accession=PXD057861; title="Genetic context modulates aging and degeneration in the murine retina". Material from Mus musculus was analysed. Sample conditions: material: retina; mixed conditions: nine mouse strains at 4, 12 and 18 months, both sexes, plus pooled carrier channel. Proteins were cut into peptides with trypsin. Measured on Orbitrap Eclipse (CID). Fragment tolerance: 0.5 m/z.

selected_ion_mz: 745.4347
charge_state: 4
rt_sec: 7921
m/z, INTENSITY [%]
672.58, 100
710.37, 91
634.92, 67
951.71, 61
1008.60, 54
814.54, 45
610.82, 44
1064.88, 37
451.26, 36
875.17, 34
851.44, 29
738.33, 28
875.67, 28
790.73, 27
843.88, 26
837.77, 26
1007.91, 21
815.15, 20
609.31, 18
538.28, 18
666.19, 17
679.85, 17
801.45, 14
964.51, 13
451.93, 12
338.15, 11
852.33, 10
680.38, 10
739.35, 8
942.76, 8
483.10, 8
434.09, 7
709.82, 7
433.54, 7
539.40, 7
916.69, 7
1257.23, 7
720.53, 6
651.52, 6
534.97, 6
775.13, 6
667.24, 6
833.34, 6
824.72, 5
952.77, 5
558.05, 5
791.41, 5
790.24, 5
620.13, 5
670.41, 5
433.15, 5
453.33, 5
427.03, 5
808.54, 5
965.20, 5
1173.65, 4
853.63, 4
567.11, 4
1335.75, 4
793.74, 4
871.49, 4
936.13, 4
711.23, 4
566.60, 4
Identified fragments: 338.15: y2, 451.26: y3, 538.28: y4, 609.31: y5, 680.38: y12-H2O++, 738.33: y6, 739.35: y6 13C, 801.45: b10++, 833.34: y7-H2O, 851.44: y7, 852.33: y7 13C, 942.76: b13-H2O++, 951.71: b13++, 964.51: y8, 1007.91: b14++, 1064.88: b15++
Possible peptides: {"(+304.21)-QK(+304.21)PGIGLDAINDALLLEASIYR": "99%"}
Modifications: a TMTpro tag on the N-terminus and a TMTpro tag on K2
Precursor error: -0.0 ppm
Matched intensity: 29%
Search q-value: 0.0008
Protein: Farnesyl pyrophosphate synthase (Fdps, Q920E5)
Position in protein: 120-141
Cleavage: one end was not made by the enzyme
Residues the ladder does not order: Q1-I10, N11-A13, Y21-R22